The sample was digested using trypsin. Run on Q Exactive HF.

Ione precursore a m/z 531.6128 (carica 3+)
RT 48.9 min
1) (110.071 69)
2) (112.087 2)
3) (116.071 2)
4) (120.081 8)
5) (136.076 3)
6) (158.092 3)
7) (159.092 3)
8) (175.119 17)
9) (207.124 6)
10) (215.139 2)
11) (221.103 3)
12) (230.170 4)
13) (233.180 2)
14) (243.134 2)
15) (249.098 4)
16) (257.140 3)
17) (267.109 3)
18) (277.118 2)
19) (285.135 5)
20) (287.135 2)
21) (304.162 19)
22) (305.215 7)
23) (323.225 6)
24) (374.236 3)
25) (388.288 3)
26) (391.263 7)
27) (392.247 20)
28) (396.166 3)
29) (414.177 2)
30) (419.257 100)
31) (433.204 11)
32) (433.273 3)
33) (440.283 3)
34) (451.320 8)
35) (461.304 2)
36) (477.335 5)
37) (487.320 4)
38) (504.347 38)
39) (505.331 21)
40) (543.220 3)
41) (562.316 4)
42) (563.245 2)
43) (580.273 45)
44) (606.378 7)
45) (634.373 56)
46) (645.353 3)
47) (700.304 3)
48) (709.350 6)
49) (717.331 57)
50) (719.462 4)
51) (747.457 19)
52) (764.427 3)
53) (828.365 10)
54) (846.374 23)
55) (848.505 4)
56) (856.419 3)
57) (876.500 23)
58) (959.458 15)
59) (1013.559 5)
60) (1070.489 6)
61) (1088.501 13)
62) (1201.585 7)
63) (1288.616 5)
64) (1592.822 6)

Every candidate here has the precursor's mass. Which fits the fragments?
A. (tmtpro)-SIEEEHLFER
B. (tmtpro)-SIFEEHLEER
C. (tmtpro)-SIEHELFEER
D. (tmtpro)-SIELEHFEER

Selected: D, (tmtpro)-SIELEHFEER. Tally of matched b and y ions: 8 for A, 7 for B, 11 for C and 15 for D.

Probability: 99%
Peak labels: 110.07 immonium H, 717.33 y5, 634.37 b3, 580.27 y4, 876.50 b5, 846.37 y6, 505.33 b2, 392.25 b1, 747.46 b4, 304.16 y2, 175.12 y1, 959.46 y7, 1088.50 y8, 433.20 y3, 828.37 y6-18, 120.08 immonium F, 1201.59 y9, 305.22 tag ion, 606.38 a3, 1592.82 prec, 1070.49 y8-18, 285.14 int HF, 1013.56 b6, 477.34 a2, 249.10 int EH-18, 719.46 a4, 848.51 a5, 487.32 b2-18, 257.14 int HF-28, 700.30 y5-17, 267.11 int EH, 396.17 int EHF-18, 158.09 y1-17, 543.22 int EHFE, 563.25 y4-17, 277.12 int FE, 287.14 y2-17, 112.09 immonium R-17, 215.14 int IE-28, 243.13 int IE, 414.18 int EHF